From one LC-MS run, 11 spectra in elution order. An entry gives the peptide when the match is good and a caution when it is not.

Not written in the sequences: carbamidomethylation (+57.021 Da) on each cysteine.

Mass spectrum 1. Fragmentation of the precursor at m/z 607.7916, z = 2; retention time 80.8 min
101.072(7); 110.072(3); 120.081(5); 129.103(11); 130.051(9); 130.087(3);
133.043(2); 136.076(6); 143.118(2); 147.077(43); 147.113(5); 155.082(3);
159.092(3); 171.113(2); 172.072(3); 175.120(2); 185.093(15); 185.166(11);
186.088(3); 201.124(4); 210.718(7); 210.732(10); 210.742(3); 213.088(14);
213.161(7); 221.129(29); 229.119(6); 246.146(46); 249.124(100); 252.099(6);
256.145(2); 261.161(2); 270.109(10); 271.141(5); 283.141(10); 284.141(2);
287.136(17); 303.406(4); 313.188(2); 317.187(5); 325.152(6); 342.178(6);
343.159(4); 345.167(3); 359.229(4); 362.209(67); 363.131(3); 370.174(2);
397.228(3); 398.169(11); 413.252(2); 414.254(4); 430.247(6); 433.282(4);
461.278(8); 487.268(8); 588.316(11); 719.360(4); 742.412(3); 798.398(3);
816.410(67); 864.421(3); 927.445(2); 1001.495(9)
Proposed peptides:
1) DPGQPMTGPWK via the M+1 peak (0.99)
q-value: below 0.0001
What each peak is:
147.113 y1
430.247 y3
487.268 y4
588.316 y5
719.360 y6
816.410 y7
1001.495 y9
213.088 b2
270.109 b3
398.169 b4
129.103 y1-H2O
130.087 y1-NH3
798.398 y7-H2O
927.445 y8-NH3
252.099 b3-H2O
185.093 a2
370.174 a4
283.141 internal-PGQ
101.072 Imm-Q
159.092 Imm-W

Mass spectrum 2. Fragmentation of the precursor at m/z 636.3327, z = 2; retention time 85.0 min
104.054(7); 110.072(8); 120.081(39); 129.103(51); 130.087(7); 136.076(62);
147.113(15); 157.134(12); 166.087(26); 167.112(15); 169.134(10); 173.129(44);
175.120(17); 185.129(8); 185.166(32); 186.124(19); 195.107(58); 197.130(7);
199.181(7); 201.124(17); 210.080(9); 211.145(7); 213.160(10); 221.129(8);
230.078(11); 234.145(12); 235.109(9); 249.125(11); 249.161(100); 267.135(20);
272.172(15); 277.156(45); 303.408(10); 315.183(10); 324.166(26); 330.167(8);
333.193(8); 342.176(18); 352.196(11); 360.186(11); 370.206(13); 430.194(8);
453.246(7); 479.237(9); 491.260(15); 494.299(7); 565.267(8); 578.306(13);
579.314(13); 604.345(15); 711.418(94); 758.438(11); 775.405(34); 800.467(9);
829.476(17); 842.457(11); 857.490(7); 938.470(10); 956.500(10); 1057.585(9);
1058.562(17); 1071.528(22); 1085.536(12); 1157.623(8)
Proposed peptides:
1) GKFYPLTGMEK via the M+1 peak (0.85)
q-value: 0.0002
What each peak is:
147.113 y1
565.267 y5
775.405 y7
938.470 y8
1085.536 y9
186.124 b2
333.193 b3
129.103 y1-H2O
130.087 y1-NH3
315.183 b3-H2O
104.054 Imm-M
120.081 Imm-F
136.076 Imm-Y

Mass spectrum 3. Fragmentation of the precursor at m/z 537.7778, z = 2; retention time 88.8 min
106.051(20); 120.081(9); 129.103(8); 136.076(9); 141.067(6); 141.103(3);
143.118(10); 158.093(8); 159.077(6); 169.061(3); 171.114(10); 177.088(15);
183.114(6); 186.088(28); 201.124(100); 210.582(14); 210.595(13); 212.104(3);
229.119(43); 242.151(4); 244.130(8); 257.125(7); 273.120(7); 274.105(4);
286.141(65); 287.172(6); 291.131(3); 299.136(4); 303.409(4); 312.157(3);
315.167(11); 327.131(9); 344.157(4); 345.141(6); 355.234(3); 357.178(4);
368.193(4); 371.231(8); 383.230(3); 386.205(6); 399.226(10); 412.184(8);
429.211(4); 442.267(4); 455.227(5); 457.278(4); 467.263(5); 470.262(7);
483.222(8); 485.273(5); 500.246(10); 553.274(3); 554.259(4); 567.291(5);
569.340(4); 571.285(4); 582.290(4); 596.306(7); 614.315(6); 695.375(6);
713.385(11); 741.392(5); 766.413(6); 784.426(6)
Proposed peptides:
1) DLGLASGVANAS (0.99)
Mass error: +5.3 ppm
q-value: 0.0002
Peptide ends: one end was not made by the enzyme
What each peak is:
106.051 y1
177.088 y2
291.131 y3
229.119 b2
286.141 b3
399.226 b4
470.262 b5
614.315 b7
713.385 b8
784.426 b9
159.077 y2-H2O
273.120 y3-H2O
274.105 y3-NH3
344.157 y4-H2O
345.141 y4-NH3
500.246 y6-H2O
596.306 b7-H2O
695.375 b8-H2O
766.413 b9-H2O
201.124 a2
371.231 a4
442.267 a5
143.118 internal-LG-CO
158.093 internal-AN-CO
171.114 internal-LG
186.088 internal-AN
242.151 internal-GLA
244.130 internal-SGV
257.125 internal-ANA
315.167 internal-ASGV
355.234 internal-LGLA

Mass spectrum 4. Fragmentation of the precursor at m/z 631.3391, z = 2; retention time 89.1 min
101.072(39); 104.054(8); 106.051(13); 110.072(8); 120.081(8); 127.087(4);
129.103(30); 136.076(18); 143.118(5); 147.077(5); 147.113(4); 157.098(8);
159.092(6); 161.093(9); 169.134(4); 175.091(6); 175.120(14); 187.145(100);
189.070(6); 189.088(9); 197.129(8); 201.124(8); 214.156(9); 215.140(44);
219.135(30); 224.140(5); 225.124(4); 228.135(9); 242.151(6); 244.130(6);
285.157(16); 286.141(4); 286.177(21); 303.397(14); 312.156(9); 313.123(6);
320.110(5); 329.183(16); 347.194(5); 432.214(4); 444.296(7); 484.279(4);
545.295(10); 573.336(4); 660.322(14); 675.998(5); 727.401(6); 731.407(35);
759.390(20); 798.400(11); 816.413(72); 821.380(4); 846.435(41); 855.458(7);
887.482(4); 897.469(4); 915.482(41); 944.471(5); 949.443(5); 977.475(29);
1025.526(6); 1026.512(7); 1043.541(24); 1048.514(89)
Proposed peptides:
1) TSDKLDVGVQLS (0.99)
Mass error: +5.9 ppm
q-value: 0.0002
Peptide ends: one end was not made by the enzyme
What each peak is:
106.051 y1
219.135 y2
347.194 y3
189.088 b2
432.214 b4
545.295 b5
660.322 b6
759.390 b7
816.413 b8
915.482 b9
1043.541 b10
201.124 y2-H2O
329.183 y3-H2O
798.400 b8-H2O
897.469 b9-H2O
1025.526 b10-H2O
1026.512 b10-NH3
161.093 a2
887.482 a9
285.157 internal-GVQ
101.072 Imm-Q

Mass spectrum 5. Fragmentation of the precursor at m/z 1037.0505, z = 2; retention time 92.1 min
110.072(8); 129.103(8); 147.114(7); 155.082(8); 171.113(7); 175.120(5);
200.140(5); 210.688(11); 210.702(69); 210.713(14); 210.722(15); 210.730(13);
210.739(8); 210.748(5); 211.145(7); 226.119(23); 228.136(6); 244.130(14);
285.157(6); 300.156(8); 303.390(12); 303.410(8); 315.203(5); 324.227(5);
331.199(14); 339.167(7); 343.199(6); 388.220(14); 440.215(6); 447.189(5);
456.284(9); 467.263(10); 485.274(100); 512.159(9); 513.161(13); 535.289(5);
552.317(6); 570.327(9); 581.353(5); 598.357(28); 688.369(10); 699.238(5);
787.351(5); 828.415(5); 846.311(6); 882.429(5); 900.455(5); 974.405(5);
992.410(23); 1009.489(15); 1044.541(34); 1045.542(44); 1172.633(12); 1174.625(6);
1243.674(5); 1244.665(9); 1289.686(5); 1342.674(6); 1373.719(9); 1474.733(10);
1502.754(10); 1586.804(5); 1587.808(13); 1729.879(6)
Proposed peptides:
1) ATAVNLEEAKPYADIPGPSK via the M+2 peak (0.99)
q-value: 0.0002
What each peak is:
147.114 y1
331.199 y3
388.220 y4
485.274 y5
598.357 y6
1044.541 y10
1172.633 y11
1243.674 y12
244.130 b3
343.199 b4
570.327 b6
828.415 b8
1586.804 b15
129.103 y1-H2O
467.263 y5-H2O
155.082 b2-H2O
226.119 b3-H2O
440.215 b5-NH3
552.317 b6-H2O
882.429 b9-NH3
315.203 a4
285.157 internal-AVN
300.156 internal-ADI
339.167 internal-PGPS
447.189 internal-PYAD
1045.542 y10 isotope
1587.808 b15 isotope

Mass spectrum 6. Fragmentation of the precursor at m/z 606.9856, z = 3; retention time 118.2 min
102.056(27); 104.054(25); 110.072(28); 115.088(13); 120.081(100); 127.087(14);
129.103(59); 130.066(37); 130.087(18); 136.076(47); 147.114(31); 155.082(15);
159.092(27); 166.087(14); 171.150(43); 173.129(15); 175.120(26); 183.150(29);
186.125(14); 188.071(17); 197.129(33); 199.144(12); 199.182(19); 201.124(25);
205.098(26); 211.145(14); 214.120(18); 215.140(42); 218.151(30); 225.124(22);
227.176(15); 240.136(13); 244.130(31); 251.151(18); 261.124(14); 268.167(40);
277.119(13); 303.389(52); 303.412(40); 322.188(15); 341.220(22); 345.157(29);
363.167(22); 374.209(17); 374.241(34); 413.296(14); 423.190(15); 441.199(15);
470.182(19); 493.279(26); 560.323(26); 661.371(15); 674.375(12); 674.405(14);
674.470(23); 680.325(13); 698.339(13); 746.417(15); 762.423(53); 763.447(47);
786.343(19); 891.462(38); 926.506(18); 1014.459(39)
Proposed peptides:
1) ELDTVTGPLETTWGVAK via the M+2 peak (0.90)
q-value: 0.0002
What each peak is:
147.114 y1
218.151 y2
374.241 y4
560.323 y5
661.371 y6
762.423 y7
891.462 y8
129.103 y1-H2O
130.087 y1-NH3
201.124 y2-NH3
225.124 b2-H2O
441.199 b4-H2O
698.339 b7-H2O
102.056 a1
215.140 a2
268.167 internal-GPL
345.157 internal-TWG
159.092 Imm-W

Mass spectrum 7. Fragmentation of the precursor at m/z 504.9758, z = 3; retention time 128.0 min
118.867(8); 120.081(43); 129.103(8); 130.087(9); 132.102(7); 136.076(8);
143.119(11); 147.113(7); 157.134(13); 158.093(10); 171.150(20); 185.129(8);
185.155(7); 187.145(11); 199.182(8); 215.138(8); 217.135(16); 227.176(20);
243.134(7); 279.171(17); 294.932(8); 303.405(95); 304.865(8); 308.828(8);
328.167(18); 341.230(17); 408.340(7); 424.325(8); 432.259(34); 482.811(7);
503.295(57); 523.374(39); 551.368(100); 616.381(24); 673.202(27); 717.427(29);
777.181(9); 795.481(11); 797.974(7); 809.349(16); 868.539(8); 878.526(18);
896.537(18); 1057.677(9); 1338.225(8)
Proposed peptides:
1) RLAPLPFTLALSGR via the M+1 peak (0.90)
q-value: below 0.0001
What each peak is:
432.259 y4
503.295 y5
616.381 y6
717.427 y7
341.230 b3
551.368 b5
896.537 b8
158.093 y1-NH3
878.526 b8-H2O
523.374 a5
868.539 a8
157.134 internal-LA-CO
185.129 internal-LA
187.145 internal-TL-CO
215.138 internal-TL
120.081 Imm-F

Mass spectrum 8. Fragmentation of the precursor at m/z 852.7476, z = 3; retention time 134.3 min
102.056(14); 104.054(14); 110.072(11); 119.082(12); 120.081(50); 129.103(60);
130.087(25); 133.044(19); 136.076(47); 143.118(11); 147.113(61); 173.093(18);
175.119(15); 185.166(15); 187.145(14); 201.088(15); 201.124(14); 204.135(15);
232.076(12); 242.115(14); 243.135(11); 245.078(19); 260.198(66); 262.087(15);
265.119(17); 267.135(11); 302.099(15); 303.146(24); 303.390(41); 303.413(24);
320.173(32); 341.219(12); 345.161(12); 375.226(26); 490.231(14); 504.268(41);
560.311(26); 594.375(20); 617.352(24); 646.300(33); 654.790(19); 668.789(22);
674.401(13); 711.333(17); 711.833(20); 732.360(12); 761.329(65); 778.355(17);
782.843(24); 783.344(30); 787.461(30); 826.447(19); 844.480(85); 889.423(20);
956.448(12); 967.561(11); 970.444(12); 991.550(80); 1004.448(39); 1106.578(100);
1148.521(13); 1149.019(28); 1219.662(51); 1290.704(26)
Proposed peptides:
1) YRYYDKDTCALDFGGLIEDLK via the M+1 peak (0.99)
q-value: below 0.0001
What each peak is:
147.113 y1
260.198 y2
375.226 y3
504.268 y4
617.352 y5
787.461 y7
844.480 y8
991.550 y9
1106.578 y10
1219.662 y11
1290.704 y12
320.173 b2
646.300 b4
761.329 b5
889.423 b6
1004.448 b7
668.789 b10²⁺
782.843 b12²⁺
1148.521 b19²⁺
129.103 y1-H2O
130.087 y1-NH3
303.146 b2-NH3
232.076 internal-CA
243.135 internal-IE
245.078 internal-ED
262.087 internal-TC
341.219 internal-GGLI
345.161 internal-CAL
102.056 Imm-E
120.081 Imm-F
133.044 Imm-C(cam)
136.076 Imm-Y
783.344 b12²⁺ isotope
1149.019 b19²⁺ isotope

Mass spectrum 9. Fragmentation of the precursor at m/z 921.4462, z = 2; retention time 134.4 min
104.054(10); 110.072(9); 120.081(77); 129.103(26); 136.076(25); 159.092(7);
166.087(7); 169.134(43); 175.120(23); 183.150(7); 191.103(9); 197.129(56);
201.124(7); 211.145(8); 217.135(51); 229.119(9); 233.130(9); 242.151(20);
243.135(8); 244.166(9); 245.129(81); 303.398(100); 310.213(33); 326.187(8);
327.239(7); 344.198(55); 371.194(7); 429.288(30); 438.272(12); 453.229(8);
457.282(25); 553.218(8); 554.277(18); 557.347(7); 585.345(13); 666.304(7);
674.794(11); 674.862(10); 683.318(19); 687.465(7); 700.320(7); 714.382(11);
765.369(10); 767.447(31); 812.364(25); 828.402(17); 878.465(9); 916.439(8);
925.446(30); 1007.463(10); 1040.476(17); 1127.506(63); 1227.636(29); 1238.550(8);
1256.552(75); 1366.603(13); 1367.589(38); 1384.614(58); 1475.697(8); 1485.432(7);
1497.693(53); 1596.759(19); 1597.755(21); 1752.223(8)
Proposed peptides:
1) FPVLQESDIEETFMR via the M+1 peak (0.99)
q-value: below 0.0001
What each peak is:
175.120 y1
453.229 y3
554.277 y4
683.318 y5
812.364 y6
925.446 y7
1040.476 y8
1127.506 y9
1256.552 y10
1384.614 y11
1497.693 y12
1596.759 y13
245.129 b2
344.198 b3
457.282 b4
585.345 b5
714.382 b6
916.439 b8
1238.550 y10-H2O
1366.603 y11-H2O
1367.589 y11-NH3
326.187 b3-H2O
217.135 a2
429.288 a4
557.347 a5
169.134 internal-PV-CO
197.129 internal-PV
201.124 internal-DI-CO
229.119 internal-DI
242.151 internal-LQ
243.135 internal-IE
310.213 internal-PVL
371.194 internal-LQE
438.272 internal-PVLQ
104.054 Imm-M
120.081 Imm-F
1597.755 y13 isotope

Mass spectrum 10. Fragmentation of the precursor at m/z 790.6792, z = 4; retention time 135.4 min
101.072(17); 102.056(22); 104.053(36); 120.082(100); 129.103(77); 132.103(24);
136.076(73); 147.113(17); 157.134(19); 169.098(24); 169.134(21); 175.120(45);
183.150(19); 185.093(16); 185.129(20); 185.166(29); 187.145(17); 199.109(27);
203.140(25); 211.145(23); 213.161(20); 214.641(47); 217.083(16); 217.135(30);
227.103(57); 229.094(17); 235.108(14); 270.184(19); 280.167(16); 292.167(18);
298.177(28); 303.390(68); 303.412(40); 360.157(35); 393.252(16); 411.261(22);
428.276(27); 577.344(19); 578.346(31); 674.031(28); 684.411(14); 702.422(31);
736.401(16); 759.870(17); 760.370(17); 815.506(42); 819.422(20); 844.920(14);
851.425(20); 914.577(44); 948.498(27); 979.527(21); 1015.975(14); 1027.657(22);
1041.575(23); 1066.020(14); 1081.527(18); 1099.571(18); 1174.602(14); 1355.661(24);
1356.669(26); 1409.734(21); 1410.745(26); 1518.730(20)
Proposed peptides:
1) YKLPVTIVIVNNNGIYGGFDKDTFEAIR via the M+3 peak (0.70)
2) YKLPVTIVIVNNN(deam)GIYGGFDKDTFEAIR via the M+2 peak (0.15)
What each peak is (top candidate):
175.120 y1
736.401 y6
851.425 y7
979.527 y8
1355.661 y12
1518.730 y13
759.870 y13²⁺
844.920 y15²⁺
1015.975 y18²⁺
292.167 b2
702.422 b6
815.506 b7
914.577 b8
1027.657 b9
684.411 b6-H2O
280.167 internal-PVT-H2O
298.177 internal-PVT
411.261 internal-LPVT
102.056 Imm-E
120.082 Imm-F
136.076 Imm-Y
760.370 y13²⁺ isotope
1356.669 y12 isotope

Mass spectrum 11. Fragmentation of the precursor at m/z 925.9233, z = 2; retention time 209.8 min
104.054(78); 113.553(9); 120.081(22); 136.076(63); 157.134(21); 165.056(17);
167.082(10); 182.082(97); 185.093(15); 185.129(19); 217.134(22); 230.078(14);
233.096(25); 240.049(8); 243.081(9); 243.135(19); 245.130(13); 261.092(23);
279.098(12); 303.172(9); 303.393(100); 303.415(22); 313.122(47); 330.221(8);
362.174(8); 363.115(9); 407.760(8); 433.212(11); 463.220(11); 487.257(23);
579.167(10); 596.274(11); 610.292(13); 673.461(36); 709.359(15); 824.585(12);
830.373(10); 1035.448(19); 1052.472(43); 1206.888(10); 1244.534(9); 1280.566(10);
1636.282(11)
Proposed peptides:
1) ALYDFVDNNPFIEMY (0.99)
Mass error: +4.7 ppm
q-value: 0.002
Peptide ends: one end was not made by the enzyme
What each peak is:
182.082 y1
313.122 y2
185.129 b2
463.220 b4
610.292 b5
709.359 b6
1052.472 b9
1035.448 b9-NH3
157.134 a2
217.134 internal-PF-CO
230.078 internal-DN
233.096 internal-EM-CO
243.081 internal-EM-H2O
243.135 internal-IE
245.130 internal-PF
261.092 internal-EM
279.098 internal-YD
362.174 internal-DFV
487.257 internal-PFIE
104.054 Imm-M
120.081 Imm-F
136.076 Imm-Y

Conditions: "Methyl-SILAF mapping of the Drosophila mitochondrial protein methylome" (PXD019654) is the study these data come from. Sample species: Drosophila melanogaster. Proteolytic enzyme: trypsin. The data were collected using HCD fragmentation.